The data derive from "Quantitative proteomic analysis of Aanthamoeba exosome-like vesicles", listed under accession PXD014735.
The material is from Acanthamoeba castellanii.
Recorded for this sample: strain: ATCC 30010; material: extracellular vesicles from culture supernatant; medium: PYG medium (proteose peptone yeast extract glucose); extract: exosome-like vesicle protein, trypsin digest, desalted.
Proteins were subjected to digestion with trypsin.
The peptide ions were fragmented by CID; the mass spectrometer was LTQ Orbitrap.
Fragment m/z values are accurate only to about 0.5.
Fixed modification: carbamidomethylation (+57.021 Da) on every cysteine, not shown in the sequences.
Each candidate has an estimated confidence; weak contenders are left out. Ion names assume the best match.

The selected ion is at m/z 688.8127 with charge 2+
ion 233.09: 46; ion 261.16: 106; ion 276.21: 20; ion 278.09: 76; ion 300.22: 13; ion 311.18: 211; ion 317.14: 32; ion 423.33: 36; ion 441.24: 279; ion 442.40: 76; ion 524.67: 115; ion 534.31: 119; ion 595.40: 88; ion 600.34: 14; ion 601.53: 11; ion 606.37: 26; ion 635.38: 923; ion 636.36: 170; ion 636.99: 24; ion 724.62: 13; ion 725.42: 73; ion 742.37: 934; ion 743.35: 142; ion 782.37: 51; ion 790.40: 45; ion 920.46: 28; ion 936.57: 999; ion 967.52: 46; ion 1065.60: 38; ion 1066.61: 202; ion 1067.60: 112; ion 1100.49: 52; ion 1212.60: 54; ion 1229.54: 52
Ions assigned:
y8: 936.57
b6: 742.37
y5: 635.38
b3: 441.24
y2: 311.18
b9: 1066.61
y5 iso1: 636.36
b6 iso1: 743.35
b9 iso1: 1067.60
b2-NH3: 261.16
b5: 595.40
b3 iso1: 442.40
b2: 278.09
b6-NH3: 725.42
b10-NH3: 1212.60
b10: 1229.54
y6: 782.37
b8: 967.52
b3-H2O: 423.33
Peptide candidates:
- NYYPGFPQVYE 99%
PTMs: none; Molecular formula: C67H85N13O19; Precursor error: +1.7 ppm; Matched intensity: 89%; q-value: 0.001; From protein: Inosineuridine preferring nucleoside hydrolase family protein (ACA1_101060, L8GG65); Cleavage: one end was not made by the enzyme